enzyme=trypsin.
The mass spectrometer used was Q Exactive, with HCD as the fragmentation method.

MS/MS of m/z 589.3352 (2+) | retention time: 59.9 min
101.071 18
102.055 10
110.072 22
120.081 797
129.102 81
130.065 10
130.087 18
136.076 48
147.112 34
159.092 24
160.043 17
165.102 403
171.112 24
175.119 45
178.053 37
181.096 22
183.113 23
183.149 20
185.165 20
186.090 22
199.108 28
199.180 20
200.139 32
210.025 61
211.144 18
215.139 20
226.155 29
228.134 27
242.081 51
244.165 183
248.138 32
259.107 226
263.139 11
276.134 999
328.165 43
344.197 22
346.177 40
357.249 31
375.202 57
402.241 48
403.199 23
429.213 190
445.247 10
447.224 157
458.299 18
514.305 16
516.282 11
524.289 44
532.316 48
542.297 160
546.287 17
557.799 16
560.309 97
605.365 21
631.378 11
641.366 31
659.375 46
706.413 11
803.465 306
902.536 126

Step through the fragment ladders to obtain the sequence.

The precursor, m/z 589.3352 with charge state 2+, has neutral mass 1176.656 Da.

The y ladder begins at 19.018 (water plus a proton) and is read from the C-terminus:
y1 147.112: +128.094 = K
y2 244.165: +97.053 = P
y3 357.249: +113.084 = L/I
y4 458.299: +101.050 = T
y5 605.365: +147.066 = F
y6 706.413: +101.048 = T
y7 803.465: +97.052 = P
y8 902.536: +99.071 = V
Going from the last y ion to the whole peptide (MH+): 275.13 = perhaps F + Q, or K + M(+15.99) (order unknown)

b ladder from the N-terminus, baseline proton = 1.007:
b2 276.134: +275.127 = perhaps F + Q, or K + M(+15.99) (order unknown)
b3 375.202: +99.068 = V

These singly charged ions give only part of the sequence: <275.127>VPTFTLPK. Any L could be I.

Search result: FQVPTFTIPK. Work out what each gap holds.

275.127 = FQ (calculated 275.127)
Peptide mass: 1176.654 Da (calculated).

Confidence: 0.99
Peak labels:
* 101.07 = immonium Q
* 120.08 = immonium F
* 129.10 = y1-H2O
* 130.09 = y1-NH3
* 147.11 = y1
* 171.11 = internal-PT-CO
* 181.10 = internal-PT-H2O
* 183.15 = internal-IP-CO
* 199.11 = internal-PT
* 200.14 = internal-QV-CO
* 211.14 = internal-IP
* 215.14 = internal-TI
* 226.16 = y2-H2O
* 228.13 = internal-QV
* 244.17 = y2
* 248.14 = a2
* 259.11 = b2-NH3
* 276.13 = b2
* 328.17 = internal-PTF-H2O
* 346.18 = internal-PTF
* 357.25 = y3
* 375.20 = b3
* 402.24 = y7++
* 445.25 = internal-VPTF
* 447.22 = internal-PTFT
* 458.30 = y4
* 560.31 = internal-PTFTI
* 605.37 = y5
* 706.41 = y6
* 803.47 = y7
* 902.54 = y8